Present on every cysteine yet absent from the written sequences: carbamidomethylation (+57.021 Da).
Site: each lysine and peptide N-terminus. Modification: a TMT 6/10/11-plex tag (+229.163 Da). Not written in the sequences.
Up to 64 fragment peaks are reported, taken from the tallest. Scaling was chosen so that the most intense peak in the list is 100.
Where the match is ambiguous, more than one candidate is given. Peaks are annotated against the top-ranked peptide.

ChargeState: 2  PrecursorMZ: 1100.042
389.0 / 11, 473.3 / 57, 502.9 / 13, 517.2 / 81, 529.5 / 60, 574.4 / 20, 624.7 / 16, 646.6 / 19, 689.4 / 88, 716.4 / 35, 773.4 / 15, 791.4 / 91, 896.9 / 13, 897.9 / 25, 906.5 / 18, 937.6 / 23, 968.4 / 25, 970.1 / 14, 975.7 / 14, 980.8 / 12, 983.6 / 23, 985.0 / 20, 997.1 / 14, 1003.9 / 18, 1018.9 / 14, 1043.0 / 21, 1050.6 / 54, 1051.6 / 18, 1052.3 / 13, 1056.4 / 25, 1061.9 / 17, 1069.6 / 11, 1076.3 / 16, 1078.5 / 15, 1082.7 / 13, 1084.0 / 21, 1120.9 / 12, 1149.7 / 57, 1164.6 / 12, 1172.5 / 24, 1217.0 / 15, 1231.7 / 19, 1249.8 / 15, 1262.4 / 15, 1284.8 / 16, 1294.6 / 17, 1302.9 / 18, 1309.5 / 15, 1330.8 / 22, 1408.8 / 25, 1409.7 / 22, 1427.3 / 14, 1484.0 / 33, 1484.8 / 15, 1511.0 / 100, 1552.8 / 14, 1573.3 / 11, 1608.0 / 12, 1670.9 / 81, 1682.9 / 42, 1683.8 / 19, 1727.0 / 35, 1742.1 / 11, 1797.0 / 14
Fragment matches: 529.5 -> y5, 791.4 -> y7, 906.5 -> y8, 1149.7 -> y11, 1511.0 -> y14, 1682.9 -> y16, 517.2 -> b3, 574.4 -> b4, 689.4 -> b5, 937.6 -> b7, 1050.6 -> b8, 1164.6 -> b10, 1408.8 -> b12, 1670.9 -> b14, 773.4 -> b6-NH3 or y7-H2O, 1051.6 -> b8 iso1, 1683.8 -> y16 iso1
Call: ATN(deam)GDTFLGGEDFDAALVR, probability 95%
Modified residues: deamidation on N3
Bonds covered: 9 of 18
Protein: Heat shock protein 70 (PAPYR_2959, A0ABQ8URM6)
Position in protein: 234-252
Species: Paratrimastix pyriformis
Neutral mass: 2198.069 Da
Order not fixed by the main ion series: A1-N3, T6-F7, F13-D14, A15-R19

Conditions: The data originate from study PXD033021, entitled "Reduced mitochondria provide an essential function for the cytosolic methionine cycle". Origin (species): Paratrimastix pyriformis. Experimental condition: material: cells; tmt channels: differential centrifugation subcellular fractions (LOPIT). Peptides were generated by digestion with trypsin. Setup: Orbitrap Fusion, CID. Fragment tolerance: 0.5 m/z.